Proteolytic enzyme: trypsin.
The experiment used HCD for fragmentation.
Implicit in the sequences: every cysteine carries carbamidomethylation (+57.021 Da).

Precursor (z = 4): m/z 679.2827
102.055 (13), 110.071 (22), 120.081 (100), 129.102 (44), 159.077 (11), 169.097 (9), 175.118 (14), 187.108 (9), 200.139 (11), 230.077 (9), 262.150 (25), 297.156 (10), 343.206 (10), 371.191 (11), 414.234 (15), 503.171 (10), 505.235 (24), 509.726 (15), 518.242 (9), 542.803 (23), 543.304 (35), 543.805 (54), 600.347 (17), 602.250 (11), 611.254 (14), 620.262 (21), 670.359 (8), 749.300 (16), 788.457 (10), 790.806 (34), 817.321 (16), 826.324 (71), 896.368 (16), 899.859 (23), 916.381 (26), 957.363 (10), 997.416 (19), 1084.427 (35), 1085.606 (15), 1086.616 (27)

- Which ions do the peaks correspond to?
  102.055 -> imm. E, 110.071 -> imm. H, 120.081 -> imm. F, 175.118 -> y1+, 200.139 -> b2+, 230.077 -> internal-ND, 262.150 -> y2+, 297.156 -> b3-H2O+, 414.234 -> b4+, 505.235 -> y4+, 602.250 -> y5-H2O+, 611.254 -> y10++, 620.262 -> y5+, 749.300 -> y6+, 790.806 -> y13++, 817.321 -> y14-H2O++, 826.324 -> y14++, 896.368 -> y7+, 899.859 -> y15++, 957.363 -> y16++, 997.416 -> y8+

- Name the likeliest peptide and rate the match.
  AKDVGSENDFADDEHSTFEDNESR
Probability correct: 99%

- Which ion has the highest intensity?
  The peak at m/z 120.081 comes from imm. F, that is, the immonium ion of phenylalanine.

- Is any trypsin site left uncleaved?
  n = 1; after K2.